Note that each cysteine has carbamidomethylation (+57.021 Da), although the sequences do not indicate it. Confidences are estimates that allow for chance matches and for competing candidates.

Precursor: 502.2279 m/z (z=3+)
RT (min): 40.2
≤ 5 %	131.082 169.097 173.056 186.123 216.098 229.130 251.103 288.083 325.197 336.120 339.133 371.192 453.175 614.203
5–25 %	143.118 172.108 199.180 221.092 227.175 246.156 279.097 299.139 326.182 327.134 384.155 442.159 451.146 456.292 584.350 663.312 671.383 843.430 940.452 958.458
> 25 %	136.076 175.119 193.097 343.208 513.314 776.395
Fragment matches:
mz,ion
513.314,y5
136.076,imm. Y
343.208,y3
193.097,a2
175.119,y1
299.139,internal-YY-CO
326.182,y3-NH3
584.350,y6
958.458,y10
671.383,y7
172.108,y3^2+
221.092,b2
384.155,b3
843.430,y9
456.292,y4
451.146,internal-YN(deam)GD
442.159,internal-YYN(deam)
246.156,y2
327.134,internal-YY
279.097,internal-YN(deam)
940.452,y10-H2O
229.130,y2-NH3
169.097,internal-PA
325.197,y3-H2O
216.098,internal-SAG
251.103,internal-YN(deam)-CO
173.056,internal-N(deam)G
336.120,internal-YN(deam)G
288.083,internal-N(deam)GD
Sequence: GYYYN(deam)GDSAGLPAR (confidence 0.99)
Formula: C67H93N17O23; Mass error: -0.8 ppm; Source protein: Ubiquitin-like modifier-activating enzyme ATG7 (ATG7, O95352); Protein positions: 49-62

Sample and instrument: The analysed material came from Homo sapiens. The sample was digested using trypsin. Ion dissociation was performed by HCD.